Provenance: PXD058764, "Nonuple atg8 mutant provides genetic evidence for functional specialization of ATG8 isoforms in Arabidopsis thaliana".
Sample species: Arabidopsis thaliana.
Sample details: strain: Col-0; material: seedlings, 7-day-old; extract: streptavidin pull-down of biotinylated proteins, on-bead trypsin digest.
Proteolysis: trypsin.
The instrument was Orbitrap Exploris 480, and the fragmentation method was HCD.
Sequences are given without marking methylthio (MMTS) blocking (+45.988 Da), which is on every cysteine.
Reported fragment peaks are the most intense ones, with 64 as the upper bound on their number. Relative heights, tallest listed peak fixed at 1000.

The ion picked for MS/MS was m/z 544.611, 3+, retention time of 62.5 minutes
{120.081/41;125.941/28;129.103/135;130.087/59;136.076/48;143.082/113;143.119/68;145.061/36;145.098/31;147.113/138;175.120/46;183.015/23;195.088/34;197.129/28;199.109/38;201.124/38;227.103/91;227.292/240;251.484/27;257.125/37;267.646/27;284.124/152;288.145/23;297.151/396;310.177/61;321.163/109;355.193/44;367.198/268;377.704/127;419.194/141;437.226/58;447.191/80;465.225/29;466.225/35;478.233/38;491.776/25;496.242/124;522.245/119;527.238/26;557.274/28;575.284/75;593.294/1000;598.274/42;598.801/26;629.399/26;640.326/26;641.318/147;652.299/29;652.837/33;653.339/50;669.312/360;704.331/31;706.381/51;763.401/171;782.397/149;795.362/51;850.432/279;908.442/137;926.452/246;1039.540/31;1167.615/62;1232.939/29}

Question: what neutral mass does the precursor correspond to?
1630.811 Da. Working: subtract the proton mass 1.00728 from the m/z, then multiply by 3.

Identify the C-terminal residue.
Lysine, i.e. K.

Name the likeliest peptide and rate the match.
{"AANAHGFISGLPEGYK": "firm"}

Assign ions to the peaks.
F immonium 120.081; y1-18 129.103; y1-17 130.087; Y immonium 136.076; b2 143.082; internal SG 145.061; y1 147.113; internal HG 195.088; internal PE-28 199.109; internal IS 201.124; internal PE 227.103; b3 257.125; internal PEG 284.124; y5-18^2 288.145; y5^2 297.151; y2 310.177; y3 367.198; a5 437.226; internal PEGY 447.191; b5 465.225; y4-18 478.233; y4 496.242; b6 522.245; y5-18 575.284; y5 593.294; a7 641.318; y12^2 652.837; y12^2 iso1 653.339; b7 669.312; y6 706.381; y7 763.401; b8 782.397; y8 850.432; b10-18 908.442; b10 926.452; b11 1039.540; y11 1167.615

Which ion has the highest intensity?
The signal at m/z 593.294 corresponds to y5, namely the last 5 residues (PEGYK), charge 1+.

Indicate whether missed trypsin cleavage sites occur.
No missed cleavages.

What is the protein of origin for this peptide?
ABC transporter B family member 19 (ABCB19, Q9LJX0), residues 1124 to 1139; it is shared, with other genes numbering 3.